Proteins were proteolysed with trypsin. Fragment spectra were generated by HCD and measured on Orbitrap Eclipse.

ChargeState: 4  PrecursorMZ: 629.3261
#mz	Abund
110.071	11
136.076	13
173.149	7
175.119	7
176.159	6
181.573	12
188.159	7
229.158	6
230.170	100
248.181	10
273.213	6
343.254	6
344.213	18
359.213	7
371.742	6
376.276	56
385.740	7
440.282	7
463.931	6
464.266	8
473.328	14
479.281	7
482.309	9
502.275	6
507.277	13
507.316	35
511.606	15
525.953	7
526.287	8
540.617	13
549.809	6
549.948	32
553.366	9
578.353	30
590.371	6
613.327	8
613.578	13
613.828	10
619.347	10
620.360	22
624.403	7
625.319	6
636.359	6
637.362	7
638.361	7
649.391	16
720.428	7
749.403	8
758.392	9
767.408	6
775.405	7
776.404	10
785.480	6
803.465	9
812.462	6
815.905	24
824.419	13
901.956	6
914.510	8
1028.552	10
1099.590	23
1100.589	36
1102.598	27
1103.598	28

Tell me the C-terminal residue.
K = lysine.

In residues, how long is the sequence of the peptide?
18 residues long.

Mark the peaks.
376.276 -> y1 +K[TMT6plex], 507.316 -> y2 +M, 578.353 -> y3 +A, 649.391 -> y4 +A, 720.428 -> y5 +A, 229.158 -> b2++ +[TMT6plex]-AR, 385.740 -> b5++ +LAE, 549.809 -> b8++ +QAE, 511.606 -> b11+++ +RYD, 824.419 -> b12++ +D, 549.948 -> b12+++, 803.465 -> y6-CH4SO, 440.282 -> b2-NH3, 553.366 -> b3-NH3, 624.403 -> b4-NH3, 619.347 -> b9-NH3++, 758.392 -> b11-NH3++, 815.905 -> b12-NH3++, 273.213 -> a1, 613.327 -> p-CH4SO++++, 136.076 -> imm(Y), 230.170 -> intact tag, 613.578 -> p-CH4SO++++ M+1, 613.828 -> p-CH4SO++++ M+2

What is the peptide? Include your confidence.
[TMT6plex]-ARLAEQAERYDDM[Oxidation]AAAMK[TMT6plex] (confidence 0.95)